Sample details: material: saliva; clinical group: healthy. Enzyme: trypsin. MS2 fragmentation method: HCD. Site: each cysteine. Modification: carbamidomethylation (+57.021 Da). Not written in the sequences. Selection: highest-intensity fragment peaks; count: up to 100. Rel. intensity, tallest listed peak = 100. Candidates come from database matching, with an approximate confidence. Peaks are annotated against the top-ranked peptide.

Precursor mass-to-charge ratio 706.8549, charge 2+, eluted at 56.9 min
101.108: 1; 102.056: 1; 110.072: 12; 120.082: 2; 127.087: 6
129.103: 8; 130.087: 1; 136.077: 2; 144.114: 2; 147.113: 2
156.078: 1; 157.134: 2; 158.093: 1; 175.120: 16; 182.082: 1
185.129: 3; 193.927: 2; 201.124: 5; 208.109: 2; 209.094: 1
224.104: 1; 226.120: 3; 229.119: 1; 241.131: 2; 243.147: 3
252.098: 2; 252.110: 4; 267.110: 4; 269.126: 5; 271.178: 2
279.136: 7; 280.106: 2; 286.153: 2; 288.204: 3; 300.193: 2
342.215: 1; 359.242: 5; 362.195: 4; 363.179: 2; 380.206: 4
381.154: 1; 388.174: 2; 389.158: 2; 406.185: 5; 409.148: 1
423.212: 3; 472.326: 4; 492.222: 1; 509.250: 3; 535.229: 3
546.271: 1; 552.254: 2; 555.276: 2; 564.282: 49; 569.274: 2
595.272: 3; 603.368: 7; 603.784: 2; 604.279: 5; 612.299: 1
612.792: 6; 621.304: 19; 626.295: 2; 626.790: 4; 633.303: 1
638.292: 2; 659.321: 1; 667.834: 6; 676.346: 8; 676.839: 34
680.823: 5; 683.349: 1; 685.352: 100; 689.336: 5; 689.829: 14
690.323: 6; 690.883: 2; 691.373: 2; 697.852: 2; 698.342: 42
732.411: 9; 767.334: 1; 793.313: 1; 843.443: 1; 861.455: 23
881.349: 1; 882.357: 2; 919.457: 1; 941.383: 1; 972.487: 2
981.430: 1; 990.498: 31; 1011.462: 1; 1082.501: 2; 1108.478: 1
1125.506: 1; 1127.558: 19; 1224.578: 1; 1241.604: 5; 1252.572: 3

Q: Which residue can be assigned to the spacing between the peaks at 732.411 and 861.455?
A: Spacing 129.044 -> glutamate (E), residue mass 129.043.

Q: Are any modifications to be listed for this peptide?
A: Yes. Modification(s): carbamylation on the N-terminus.

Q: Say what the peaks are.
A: 175.120 y(1) +R, 288.204 y(2) +L, 359.242 y(3) +A, 472.326 y(4) +L, 603.368 y(5) +M, 732.411 y(6) +E, 861.455 y(7) +E, 990.498 y(8) +E, 1127.558 y(9) +H, 564.282 y(9)(2+), 1241.604 y(10) +N, 621.304 y(10)(2+), 286.153 b(2) +(+43.01)-KN, 423.212 b(3) +H, 552.254 b(4) +E, 941.383 b(7) +EEM, 1125.506 b(9) +LA, 158.093 y(1)-17, 271.178 y(2)-17, 342.215 y(3)-17, 843.443 y(7)-18, 972.487 y(8)-18, 555.276 y(9)-18(2+), 1224.578 y(10)-17, 612.299 y(10)-18(2+), 612.792 y(10)-17(2+), 269.126 b(2)-17, 406.185 b(3)-17, 535.229 b(4)-17, 793.313 b(6)-17, 1108.478 b(9)-17, 144.114 a(1), 697.852 parent-18(2+), 698.342 parent-17(2+), 157.134 LA-28 internal, 185.129 LA internal, 252.110 NH internal, 267.110 HE internal, 381.154 NHE internal, 101.108 imm(K), 102.056 imm(E), 110.072 imm(H)

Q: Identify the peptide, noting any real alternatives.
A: (+43.01)-KNHEEEMLALR (confidence 99%)